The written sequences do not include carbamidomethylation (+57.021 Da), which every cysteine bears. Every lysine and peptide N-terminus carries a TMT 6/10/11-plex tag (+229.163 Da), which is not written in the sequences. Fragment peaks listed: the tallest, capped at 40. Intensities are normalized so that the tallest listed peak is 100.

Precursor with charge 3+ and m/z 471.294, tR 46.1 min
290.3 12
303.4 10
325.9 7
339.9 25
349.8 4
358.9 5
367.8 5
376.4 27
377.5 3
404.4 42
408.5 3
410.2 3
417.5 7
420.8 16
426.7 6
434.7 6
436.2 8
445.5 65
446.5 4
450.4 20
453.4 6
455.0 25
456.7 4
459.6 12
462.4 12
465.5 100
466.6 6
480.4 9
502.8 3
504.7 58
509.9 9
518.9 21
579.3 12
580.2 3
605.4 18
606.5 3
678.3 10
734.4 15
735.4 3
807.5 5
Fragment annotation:
ion	m/z
y1	376.4
y3	605.4
y3^2	303.4
y4	734.4
y4^2	367.8
y5^2	417.5
b2	480.4
b3	579.3
b3^2	290.3
b4	678.3
b4^2	339.9
b5	807.5
b5^2	404.4
b6^2	455.0
b7^2	518.9
b2-H2O	462.4
b7-H2O^2	509.9
precursor-H2O^3	465.5
y1 13C	377.5
b3 13C	580.2
y3 13C	606.5
y4 13C	735.4
What it could be: {"LHVVETQK": 0.99}
Formula: C58[13C]8H112N14[15N]2O17; Calculated mass: 1410.8600 Da; Intensity explained: 61%; Cleavages seen: 6 of 7; From protein: Dixin (Dixdc1, Q80Y83); Order taken from the database: L1-H2

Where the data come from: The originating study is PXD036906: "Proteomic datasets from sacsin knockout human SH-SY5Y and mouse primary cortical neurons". The origin of the sample is Mus musculus. Proteins were proteolysed with trypsin. Peptide fragmentation: CID. Expect fragment mass errors of up to 0.5 m/z.